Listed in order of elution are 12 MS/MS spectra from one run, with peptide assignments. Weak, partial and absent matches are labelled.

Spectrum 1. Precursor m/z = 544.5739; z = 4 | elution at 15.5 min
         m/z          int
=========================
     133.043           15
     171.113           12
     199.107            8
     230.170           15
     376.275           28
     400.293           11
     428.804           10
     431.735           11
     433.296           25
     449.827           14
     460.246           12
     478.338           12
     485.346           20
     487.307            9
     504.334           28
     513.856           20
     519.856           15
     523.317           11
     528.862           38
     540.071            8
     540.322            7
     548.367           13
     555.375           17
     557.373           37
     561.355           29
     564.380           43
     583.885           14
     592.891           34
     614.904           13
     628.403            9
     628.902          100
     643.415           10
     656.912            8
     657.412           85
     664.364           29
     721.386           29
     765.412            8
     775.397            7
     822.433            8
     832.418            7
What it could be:
- [+229.1629]-K[+229.1629]LVVASAE[+57.0215]PTC[+57.0215]QK[+229.1629] - low
Fragment ions: imm C(cam) (133.043) | internal VA (171.113) | internal PT (199.107) | tag ion (230.170) | y1 (376.275) | b3++ (400.293) | y5++ (431.735) | b4++ (449.827) | b5++ (485.346) | y2-NH3 (487.307) | y2 (504.334) | b6-H2O++ (519.856) | b6++ (528.862) | prec-H2O++++ (540.071) | prec-NH3++++ (540.322) | b7-H2O++ (555.375) | b7++ (564.380) | b8++ (657.412) | y3 (664.364) | y4 (765.412)

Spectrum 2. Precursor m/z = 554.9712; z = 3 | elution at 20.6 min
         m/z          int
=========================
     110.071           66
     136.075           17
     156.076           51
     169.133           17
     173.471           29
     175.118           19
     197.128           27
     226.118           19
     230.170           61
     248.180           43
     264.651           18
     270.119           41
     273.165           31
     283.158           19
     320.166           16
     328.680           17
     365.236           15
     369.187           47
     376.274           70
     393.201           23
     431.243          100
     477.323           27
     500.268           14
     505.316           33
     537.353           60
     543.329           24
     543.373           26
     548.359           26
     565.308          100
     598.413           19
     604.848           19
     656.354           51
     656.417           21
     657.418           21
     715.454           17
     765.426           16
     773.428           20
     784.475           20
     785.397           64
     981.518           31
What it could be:
- [+229.1629]-SNPQELTVPVVGGH - very high
Monoisotopic mass: 1661.8940 Da
Error: -1.3 ppm
Intensity explained: 52%
Protein's organism: Chaetomium thermophilum
Fragment ions: imm H (110.071) | y1 (156.076) | internal VP-CO (169.133) | internal VP (197.128) | internal PQ (226.118) | tag ion (230.170) | y3 (270.119) | y6++ (283.158) | y4 (369.187) | b2 (431.243) | y6 (565.308) | b4 (656.354) | y8 (765.426) | b5 (785.397) | b7-H2O (981.518)

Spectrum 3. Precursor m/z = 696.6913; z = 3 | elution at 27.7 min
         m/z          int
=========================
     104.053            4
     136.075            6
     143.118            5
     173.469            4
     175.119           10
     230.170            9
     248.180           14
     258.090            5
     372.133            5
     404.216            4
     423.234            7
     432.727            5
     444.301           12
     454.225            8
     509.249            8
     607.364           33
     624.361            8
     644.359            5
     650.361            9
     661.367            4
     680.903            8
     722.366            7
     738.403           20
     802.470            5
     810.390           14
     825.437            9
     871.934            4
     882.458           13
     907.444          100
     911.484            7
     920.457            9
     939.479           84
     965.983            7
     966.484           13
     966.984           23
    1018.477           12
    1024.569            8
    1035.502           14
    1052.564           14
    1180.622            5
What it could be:
- [+229.1629]-TLYMSGGIQPC[+57.0215]NITFR as its M+1 isotope - very high
Monoisotopic mass: 2086.0543 Da
Intensity explained: 77%
Protein's organism: Chaetomium thermophilum
Fragment ions: imm M (104.053) | imm Y (136.075) | y1 (175.119) | tag ion (230.170) | internal PC[+57.0215] (258.090) | internal PC[+57.0215]N (372.133) | y3 (423.234) | b2 (444.301) | y7++ (454.225) | y8-H2O++ (509.249) | b3 (607.364) | y5 (650.361) | b4 (738.403) | y6 (810.390) | b5 (825.437) | b6 (882.458) | y7 (907.444) | a7 (911.484) | b7 (939.479) | y8-NH3 (1018.477) | a8 (1024.569) | y8 (1035.502) | b8 (1052.564) | b9 (1180.622)

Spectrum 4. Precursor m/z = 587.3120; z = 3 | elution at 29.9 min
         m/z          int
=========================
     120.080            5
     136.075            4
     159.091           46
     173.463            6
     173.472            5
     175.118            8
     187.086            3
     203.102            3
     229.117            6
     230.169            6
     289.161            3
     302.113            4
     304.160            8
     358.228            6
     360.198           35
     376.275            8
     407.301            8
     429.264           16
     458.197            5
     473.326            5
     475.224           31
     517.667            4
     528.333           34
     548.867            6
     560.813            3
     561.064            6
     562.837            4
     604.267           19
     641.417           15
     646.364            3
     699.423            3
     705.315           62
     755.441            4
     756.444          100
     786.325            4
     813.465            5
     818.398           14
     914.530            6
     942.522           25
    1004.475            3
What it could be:
- [+229.1629]-QAVIDWITEN[+0.9840]ANR - very high
Monoisotopic mass: 1758.9104 Da
Error: +2.2 ppm
Intensity explained: 82%
Protein's organism: Chaetomium thermophilum
Fragment ions: imm W (159.091) | y1 (175.118) | internal ID (229.117) | tag ion (230.169) | y2 (289.161) | internal DW (302.113) | b1 (358.228) | y3 (360.198) | b2 (429.264) | y4-NH3 (458.197) | y4 (475.224) | b3 (528.333) | y5 (604.267) | b4 (641.417) | y6 (705.315) | b5 (756.444) | y7 (818.398) | a6 (914.530) | b6 (942.522) | y8 (1004.475)

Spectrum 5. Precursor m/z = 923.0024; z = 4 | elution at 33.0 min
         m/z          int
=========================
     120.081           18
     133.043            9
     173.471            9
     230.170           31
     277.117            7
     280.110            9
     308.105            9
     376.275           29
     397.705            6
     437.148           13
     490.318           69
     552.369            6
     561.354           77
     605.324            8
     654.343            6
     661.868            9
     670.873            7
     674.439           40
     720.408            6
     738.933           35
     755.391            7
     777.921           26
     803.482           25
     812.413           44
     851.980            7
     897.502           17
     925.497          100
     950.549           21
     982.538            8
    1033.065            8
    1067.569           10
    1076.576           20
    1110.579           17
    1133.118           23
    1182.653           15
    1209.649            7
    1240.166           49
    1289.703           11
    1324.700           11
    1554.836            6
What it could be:
- [+229.1629]-FYNTGLPPK[+229.1629]PEFNTSLVDVC[+57.0215]FELANK[+229.1629] as its M+1 isotope - high
Monoisotopic mass: 3686.9627 Da
Intensity explained: 90%
Protein's organism: Chaetomium thermophilum
Fragment ions: imm F (120.081) | imm C(cam) (133.043) | tag ion (230.170) | internal EF (277.117) | internal C[+57.0215]F-CO (280.110) | internal C[+57.0215]F (308.105) | y1 (376.275) | internal C[+57.0215]FE (437.148) | y2 (490.318) | internal PPK[+229.1629] (552.369) | y3 (561.354) | y8++ (605.324) | b3 (654.343) | y4 (674.439) | b9++ (738.933) | b4 (755.391) | y5 (803.482) | b5 (812.413) | b11++ (851.980) | a6 (897.502) | b6 (925.497) | y6 (950.549) | b13++ (982.538) | b14++ (1033.065) | b15-H2O++ (1067.569) | b15++ (1076.576) | y7 (1110.579) | b16++ (1133.118) | b17++ (1182.653) | y8 (1209.649) | b18++ (1240.166) | b19++ (1289.703)

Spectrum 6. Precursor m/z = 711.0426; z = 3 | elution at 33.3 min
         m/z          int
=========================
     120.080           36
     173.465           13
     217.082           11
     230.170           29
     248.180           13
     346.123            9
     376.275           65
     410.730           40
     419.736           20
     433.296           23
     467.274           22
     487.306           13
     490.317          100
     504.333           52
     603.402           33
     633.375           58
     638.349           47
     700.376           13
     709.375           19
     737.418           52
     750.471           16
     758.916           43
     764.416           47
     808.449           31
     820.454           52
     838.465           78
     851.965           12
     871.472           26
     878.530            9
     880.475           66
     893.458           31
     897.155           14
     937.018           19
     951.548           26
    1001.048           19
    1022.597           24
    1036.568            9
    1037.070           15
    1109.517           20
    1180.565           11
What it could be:
- [+229.1629]-GFGFVTLASEEMQ[+0.9840]QK[+229.1629] - very high
Monoisotopic mass: 2130.1073 Da
Error: -0.6 ppm
Intensity explained: 50%
Protein's organism: Chaetomium thermophilum
Fragment ions: imm F (120.080) | internal SE (217.082) | tag ion (230.170) | internal SEE (346.123) | y1 (376.275) | y2-NH3 (487.306) | y2 (504.333) | y3 (633.375) | b4 (638.349) | b5 (737.418) | y4 (764.416) | b6-H2O (820.454) | b6 (838.465) | y5 (893.458) | b7 (951.548) | y8 (1180.565)

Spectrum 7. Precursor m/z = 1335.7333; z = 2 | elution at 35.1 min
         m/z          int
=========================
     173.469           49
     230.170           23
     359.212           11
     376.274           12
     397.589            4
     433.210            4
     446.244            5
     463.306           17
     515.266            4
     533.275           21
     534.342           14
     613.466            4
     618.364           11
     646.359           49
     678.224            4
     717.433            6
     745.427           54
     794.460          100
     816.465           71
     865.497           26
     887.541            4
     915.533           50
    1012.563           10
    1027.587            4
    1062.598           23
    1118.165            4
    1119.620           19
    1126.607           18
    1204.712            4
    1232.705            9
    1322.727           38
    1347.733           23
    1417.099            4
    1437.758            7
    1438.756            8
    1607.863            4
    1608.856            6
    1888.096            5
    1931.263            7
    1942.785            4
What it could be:
- [+229.1629]-ESSLVAVFGIDPVNFAPYASK[+229.1629] as its M+1 isotope - very high
Monoisotopic mass: 2668.4518 Da
Intensity explained: 88%
Protein's organism: Chaetomium thermophilum
Fragment ions: tag ion (230.170) | b1 (359.212) | y1 (376.274) | internal FGID (433.210) | b2 (446.244) | y2 (463.306) | b3-H2O (515.266) | b3 (533.275) | y3 (534.342) | a4 (618.364) | b4 (646.359) | a5 (717.433) | b5 (745.427) | y5 (794.460) | b6 (816.465) | y6 (865.497) | a7 (887.541) | b7 (915.533) | y7 (1012.563) | b8 (1062.598) | b9 (1119.620) | y8 (1126.607) | a10 (1204.712) | b10 (1232.705) | y10 (1322.727) | b11 (1347.733) | y11 (1437.758) | y11 isotope (1438.756) | y13 (1607.863) | y13 isotope (1608.856)

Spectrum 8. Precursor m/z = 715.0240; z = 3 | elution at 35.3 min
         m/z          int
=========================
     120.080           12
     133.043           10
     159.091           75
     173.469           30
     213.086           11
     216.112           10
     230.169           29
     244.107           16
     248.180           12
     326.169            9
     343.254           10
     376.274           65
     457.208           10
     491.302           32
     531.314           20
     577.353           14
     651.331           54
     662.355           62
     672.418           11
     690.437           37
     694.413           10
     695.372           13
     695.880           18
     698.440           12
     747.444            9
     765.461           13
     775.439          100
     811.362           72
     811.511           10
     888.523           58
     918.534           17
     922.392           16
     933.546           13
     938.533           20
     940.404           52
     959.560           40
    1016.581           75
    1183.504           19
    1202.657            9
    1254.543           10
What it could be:
- [+229.1629]-LGMMLLAGWEC[+57.0215]C[+57.0215]DK[+229.1629] as its M+1 isotope - very high
Monoisotopic mass: 2141.0547 Da
Intensity explained: 77%
Protein's organism: Chaetomium thermophilum
Fragment ions: imm C(cam) (133.043) | imm W (159.091) | internal GW-CO (216.112) | tag ion (230.169) | internal GW (244.107) | y3++ (326.169) | b1 (343.254) | y1 (376.274) | y2 (491.302) | b3 (531.314) | y3 (651.331) | b4 (662.355) | a5 (747.444) | b5 (775.439) | y4 (811.362) | b6 (888.523) | y5-H2O (922.392) | y5 (940.404) | b7 (959.560) | b8 (1016.581) | y7 (1183.504) | b9 (1202.657) | y8 (1254.543)

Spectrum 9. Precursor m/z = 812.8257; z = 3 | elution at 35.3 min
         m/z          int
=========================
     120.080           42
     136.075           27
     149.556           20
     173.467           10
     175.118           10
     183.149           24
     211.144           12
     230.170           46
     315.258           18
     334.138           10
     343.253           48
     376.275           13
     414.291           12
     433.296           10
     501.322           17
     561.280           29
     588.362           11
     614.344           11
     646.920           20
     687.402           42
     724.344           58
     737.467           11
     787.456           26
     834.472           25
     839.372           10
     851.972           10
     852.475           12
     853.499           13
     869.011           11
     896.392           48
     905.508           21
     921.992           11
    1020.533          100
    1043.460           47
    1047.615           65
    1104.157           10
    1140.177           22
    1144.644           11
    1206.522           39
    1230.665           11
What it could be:
- [+229.1629]-LPFLLESDIE[+57.0215]LFK[+229.1629]K[+229.1629] - very low
Fragment ions: imm F (120.080) | tag ion (230.170) | a1 (315.258) | b1 (343.253) | y1 (376.275) | y6++ (646.920) | y10++ (869.011) | y13++ (1047.615) | b8 (1144.644)

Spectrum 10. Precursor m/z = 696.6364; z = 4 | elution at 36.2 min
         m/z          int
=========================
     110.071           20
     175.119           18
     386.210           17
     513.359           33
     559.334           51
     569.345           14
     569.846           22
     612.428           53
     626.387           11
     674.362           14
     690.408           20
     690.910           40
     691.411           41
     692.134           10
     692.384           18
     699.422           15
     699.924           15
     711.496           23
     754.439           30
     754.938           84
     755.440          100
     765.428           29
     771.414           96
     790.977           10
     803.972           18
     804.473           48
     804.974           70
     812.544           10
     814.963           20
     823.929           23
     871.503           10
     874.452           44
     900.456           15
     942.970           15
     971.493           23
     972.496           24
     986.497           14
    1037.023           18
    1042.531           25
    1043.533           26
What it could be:
- [+229.1629]-VLAVVTSHTIEQVLAAEPDWVVR with a sodium ion in place of a proton (+21.982 Da) (unlocalised) - high
Protein's organism: Chaetomium thermophilum
Fragment ions: imm H (110.071) | y1 (175.119) | y6++ (386.210) | b3 (513.359) | y4 (559.334) | b9++ (569.345) | b4 (612.428) | y5 (674.362) | prec-H2O++++ (692.134) | prec-NH3++++ (692.384) | b5 (711.496) | b12++ (765.428) | y6 (771.414) | b6 (812.544) | b13++ (814.963) | y14++ (823.929) | b14++ (871.503) | y15++ (874.452) | y7 (900.456) | y8 (971.493) | y8 isotope (972.496) | y17++ (986.497) | y18++ (1037.023) | y9 (1042.531) | y9 isotope (1043.533)

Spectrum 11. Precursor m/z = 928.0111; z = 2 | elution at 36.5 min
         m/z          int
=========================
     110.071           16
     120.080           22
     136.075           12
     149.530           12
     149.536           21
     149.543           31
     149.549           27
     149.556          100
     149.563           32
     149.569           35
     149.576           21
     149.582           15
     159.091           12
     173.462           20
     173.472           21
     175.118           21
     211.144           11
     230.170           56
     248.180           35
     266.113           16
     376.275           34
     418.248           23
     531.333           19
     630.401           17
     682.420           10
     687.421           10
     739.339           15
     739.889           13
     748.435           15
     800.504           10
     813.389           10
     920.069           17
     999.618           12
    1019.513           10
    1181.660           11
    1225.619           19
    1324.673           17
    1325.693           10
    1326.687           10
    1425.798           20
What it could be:
- [+229.1629]-STIVGLIEGW[+31.9898]YSLR - high
Monoisotopic mass: 1854.0090 Da
Error: -0.7 ppm
Intensity explained: 29%
Protein's organism: Chaetomium thermophilum
Fragment ions: imm Y (136.075) | imm W (159.091) | y1 (175.118) | tag ion (230.170) | b2 (418.248) | b3 (531.333) | b4 (630.401) | b5 (687.421) | y5-NH3 (739.339) | b6 (800.504) | y6 (813.389) | y10 (1225.619) | y11 (1324.673)

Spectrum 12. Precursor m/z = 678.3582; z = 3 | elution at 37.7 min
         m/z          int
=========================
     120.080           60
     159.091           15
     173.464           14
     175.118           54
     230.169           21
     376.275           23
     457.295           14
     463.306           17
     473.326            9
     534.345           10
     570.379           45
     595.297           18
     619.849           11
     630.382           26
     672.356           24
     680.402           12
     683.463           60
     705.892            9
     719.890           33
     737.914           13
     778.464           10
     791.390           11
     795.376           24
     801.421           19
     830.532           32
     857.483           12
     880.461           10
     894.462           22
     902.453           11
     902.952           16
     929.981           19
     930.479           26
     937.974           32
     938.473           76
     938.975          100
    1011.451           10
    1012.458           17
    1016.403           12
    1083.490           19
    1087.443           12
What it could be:
- [+229.1629]-GAVLLFVASEAEYWAR with a sodium ion in place of a proton (+21.982 Da); the site is not settled - low
Fragment ions: imm F (120.080) | imm W (159.091) | y1 (175.118) | tag ion (230.169) | b3 (457.295) | b4 (570.379) | y4 (595.297) | prec-H2O+++ (672.356) | b5 (683.463) | y6 (795.376) | b6 (830.532) | y8-NH3 (1016.403) | y9-NH3 (1087.443)

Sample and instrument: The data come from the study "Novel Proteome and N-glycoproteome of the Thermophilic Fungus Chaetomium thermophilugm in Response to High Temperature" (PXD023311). Organism(s): Thermochaetoides thermophila. Conditions of this sample: strain: CGMCC 3.17990; material: mycelium; medium: CCM medium; time: 3 days growth; temperature: 30, 50 and 55 °C mixed in one TMT set; fraction: 17. Proteolysis: trypsin. MS/MS on Q Exactive Plus, fragmentation by HCD.